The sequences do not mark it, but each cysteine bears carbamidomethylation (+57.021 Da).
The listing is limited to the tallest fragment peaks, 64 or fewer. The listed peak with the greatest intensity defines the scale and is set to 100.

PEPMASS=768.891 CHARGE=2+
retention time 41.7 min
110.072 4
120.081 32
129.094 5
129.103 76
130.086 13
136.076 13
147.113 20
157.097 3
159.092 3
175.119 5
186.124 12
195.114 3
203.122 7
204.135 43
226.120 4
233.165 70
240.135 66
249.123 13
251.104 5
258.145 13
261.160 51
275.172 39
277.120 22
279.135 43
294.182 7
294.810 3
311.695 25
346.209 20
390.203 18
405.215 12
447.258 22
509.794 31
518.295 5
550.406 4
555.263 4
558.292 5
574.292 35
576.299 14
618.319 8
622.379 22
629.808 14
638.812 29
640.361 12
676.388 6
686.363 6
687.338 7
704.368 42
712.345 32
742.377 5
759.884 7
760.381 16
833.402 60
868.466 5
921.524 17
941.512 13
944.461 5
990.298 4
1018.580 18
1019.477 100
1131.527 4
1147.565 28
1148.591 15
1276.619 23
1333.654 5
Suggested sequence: LFEKWEQETAAGK [almost certain]
Modified residues: none
Elemental formula: C70H105N17O22
Calculated mass: 1535.7620 Da
Bond coverage: 11 of 12
From protein: Smoothelin-like protein 2 (SMTNL2, Q2TAL5)
Location: 318-330
Species: Homo sapiens
Measured neutral mass: 1535.767 Da
Ions assigned: 147.113 (y1); 204.135 (y2); 275.172 (y3); 346.209 (y4); 447.258 (y5); 576.299 (y6); 833.402 (y8); 1019.477 (y9); 574.292 (y10^2); 1276.619 (y11); 638.812 (y11^2); 712.345 (y12^2); 261.160 (b2); 390.203 (b3); 518.295 (b4); 1333.654 (b11); 129.103 (y1-18); 130.086 (y1-17); 186.124 (y2-18); 258.145 (y3-17); 558.292 (y6-18); 629.808 (y11-18^2); 686.363 (b5-18); 944.461 (b7-17); 233.165 (a2); 759.884 (parent-18^2); 760.381 (parent-17^2); 249.123 (internal FE-28); 277.120 (internal FE); 405.215 (internal FEK); 120.081 (immonium F); 159.092 (immonium W)

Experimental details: Origin (species): Homo sapiens. Acquired with HCD fragmentation.